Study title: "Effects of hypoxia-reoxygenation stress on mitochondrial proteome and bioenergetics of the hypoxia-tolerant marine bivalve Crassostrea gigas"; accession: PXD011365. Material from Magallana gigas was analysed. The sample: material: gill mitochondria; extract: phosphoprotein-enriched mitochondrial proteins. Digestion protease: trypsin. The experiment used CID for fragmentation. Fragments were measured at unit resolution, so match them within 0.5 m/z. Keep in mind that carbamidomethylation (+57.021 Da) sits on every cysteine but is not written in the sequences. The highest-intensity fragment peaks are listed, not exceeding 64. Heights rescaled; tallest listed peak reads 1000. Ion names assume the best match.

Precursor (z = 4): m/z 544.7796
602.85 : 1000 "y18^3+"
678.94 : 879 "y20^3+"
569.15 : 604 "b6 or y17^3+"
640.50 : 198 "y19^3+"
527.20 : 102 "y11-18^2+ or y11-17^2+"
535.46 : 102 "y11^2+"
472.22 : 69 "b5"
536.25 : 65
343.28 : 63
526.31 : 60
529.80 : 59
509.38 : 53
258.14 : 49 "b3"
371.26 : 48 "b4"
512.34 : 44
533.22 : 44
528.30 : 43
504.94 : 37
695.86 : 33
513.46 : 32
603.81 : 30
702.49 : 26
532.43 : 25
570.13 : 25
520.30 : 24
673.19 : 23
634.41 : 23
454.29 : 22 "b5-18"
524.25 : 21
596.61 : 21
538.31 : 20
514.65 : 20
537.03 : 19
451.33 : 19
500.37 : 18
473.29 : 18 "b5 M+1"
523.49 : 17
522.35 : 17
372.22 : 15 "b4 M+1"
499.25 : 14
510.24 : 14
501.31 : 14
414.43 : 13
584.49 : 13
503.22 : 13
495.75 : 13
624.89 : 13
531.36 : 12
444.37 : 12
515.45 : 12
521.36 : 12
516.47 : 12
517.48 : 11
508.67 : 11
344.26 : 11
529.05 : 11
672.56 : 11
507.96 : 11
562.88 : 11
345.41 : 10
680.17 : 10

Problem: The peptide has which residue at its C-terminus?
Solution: S (serine).

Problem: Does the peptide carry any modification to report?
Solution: The answer is no.

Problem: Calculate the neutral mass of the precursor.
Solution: Mass (neutral) 2175.089 Da, computed as (m/z − 1.00728) × 4.

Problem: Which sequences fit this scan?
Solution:
1. AADITPPQSKPGADHSKPSKGS: 0.99

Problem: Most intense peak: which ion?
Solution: m/z 602.85: y18^3+, the last 18 residues (TPPQSKPGADHSKPSKGS), charge 3+.

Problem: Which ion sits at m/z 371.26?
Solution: Ion: b4. m/z: 371.26. Corresponds to the first 4 residues (AADI), charge 1+.